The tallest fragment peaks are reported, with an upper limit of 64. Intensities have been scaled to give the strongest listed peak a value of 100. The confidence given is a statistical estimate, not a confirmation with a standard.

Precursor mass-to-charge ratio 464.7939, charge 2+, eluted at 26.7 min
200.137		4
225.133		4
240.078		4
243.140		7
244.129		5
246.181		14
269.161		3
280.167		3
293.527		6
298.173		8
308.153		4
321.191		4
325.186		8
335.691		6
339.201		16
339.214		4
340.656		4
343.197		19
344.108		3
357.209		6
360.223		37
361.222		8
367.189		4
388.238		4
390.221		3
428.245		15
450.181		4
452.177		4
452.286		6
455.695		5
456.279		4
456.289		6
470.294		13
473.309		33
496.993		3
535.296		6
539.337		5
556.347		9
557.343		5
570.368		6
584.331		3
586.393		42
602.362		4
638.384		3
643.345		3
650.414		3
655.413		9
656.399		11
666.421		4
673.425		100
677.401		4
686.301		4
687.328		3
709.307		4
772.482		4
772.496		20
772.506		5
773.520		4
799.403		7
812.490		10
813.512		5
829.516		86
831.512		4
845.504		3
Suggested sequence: VGVSLINKV (99%)
Mods: none
Elemental formula: C42H77N11O12
Calculated monoisotopic mass: 927.5753 Da
Mass error: -2.2 ppm
Intensity explained: 60%
Bond coverage: 7 of 8
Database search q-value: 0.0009
Measured neutral mass: 927.573 Da
Residues whose order the peaks leave open: K8-V9
What each peak is: 246.181 is y2 | 360.223 is y3 | 473.309 is y4 | 586.393 is y5 | 673.425 is y6 | 772.496 is y7 | 829.516 is y8 | 343.197 is b4 | 456.279 is b5 | 655.413 is y6-H2O | 656.399 is y6-NH3 | 812.490 is y8-NH3 | 325.186 is b4-H2O | 244.129 is int(GVS)

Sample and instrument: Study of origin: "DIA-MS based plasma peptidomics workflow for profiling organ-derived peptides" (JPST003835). Species of origin: Mus musculus. Conditions of this sample: material: plasma; extract: endogenous peptide extract. Proteolytic digestion was not part of the sample preparation. Data acquired on timsTOF HT.